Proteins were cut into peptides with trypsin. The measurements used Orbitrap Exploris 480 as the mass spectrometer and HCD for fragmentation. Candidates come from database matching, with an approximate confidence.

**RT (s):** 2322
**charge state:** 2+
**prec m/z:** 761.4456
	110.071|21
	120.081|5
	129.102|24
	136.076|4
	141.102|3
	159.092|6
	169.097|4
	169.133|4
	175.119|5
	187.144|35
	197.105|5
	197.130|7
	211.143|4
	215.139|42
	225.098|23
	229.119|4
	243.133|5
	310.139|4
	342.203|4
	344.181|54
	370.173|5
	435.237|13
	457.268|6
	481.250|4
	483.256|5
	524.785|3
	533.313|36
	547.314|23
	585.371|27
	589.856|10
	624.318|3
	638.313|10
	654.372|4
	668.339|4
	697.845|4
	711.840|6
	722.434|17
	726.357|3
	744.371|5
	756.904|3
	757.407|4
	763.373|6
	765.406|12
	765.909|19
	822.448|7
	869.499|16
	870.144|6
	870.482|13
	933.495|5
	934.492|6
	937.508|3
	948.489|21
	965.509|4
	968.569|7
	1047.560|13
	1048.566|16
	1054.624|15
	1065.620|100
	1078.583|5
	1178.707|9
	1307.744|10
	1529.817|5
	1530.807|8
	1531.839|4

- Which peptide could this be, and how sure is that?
  TLELPVFHPLLSR
Match confidence: 99%

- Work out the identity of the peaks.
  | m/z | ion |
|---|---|
| 175.119 | y1 |
| 585.371 | y5 |
| 722.434 | y6 |
| 869.499 | y7 |
| 968.569 | y8 |
| 1065.620 | y9 |
| 533.313 | y9^2+ |
| 1178.707 | y10 |
| 589.856 | y10^2+ |
| 1307.744 | y11 |
| 654.372 | y11^2+ |
| 215.139 | b2 |
| 344.181 | b3 |
| 457.268 | b4 |
| 937.508 | b8 |
| 197.130 | b2-H2O |
| 187.144 | a2 |
| 211.143 | int LP |
| 243.133 | int LE |
| 110.071 | imm H |
| 120.081 | imm F |

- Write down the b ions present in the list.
  b2, b3, b4 and b8.